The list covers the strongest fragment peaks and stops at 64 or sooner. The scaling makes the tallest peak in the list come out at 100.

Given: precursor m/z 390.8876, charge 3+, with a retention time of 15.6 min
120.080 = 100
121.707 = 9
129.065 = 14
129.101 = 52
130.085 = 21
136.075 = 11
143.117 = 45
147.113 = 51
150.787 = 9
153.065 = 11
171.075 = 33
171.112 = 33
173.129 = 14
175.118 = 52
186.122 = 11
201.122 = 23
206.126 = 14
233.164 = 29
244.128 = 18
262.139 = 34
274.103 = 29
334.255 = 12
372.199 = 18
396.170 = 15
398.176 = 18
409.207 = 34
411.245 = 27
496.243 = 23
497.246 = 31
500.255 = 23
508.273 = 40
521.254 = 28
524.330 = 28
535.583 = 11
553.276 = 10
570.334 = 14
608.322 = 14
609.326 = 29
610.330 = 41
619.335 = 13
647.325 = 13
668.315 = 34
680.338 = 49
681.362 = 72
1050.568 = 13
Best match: RSQQFLHVR
Match confidence: fairly high
Mass error: -0.7 ppm
Explained intensity: 22%
Cleavages seen: 5 of 8
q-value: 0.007
Observed mass: 1169.641 Da
Order not fixed by the main ion series: R1-Q3, H7-V8
Peak annotations:
ion	m/z
immonium F	120.080
y1	175.118
y3^2+	206.126
b3	372.199
y3	411.245
b4	500.255
y4	524.330
b5	647.325

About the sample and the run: This one is from Caenorhabditis elegans. Recorded for this sample: material: embryos; treatment: heat stress (26 °C); extract: GFP-Trap immunoprecipitation. enzyme=trypsin. Instrument = Orbitrap Exploris 480; fragmentation = HCD.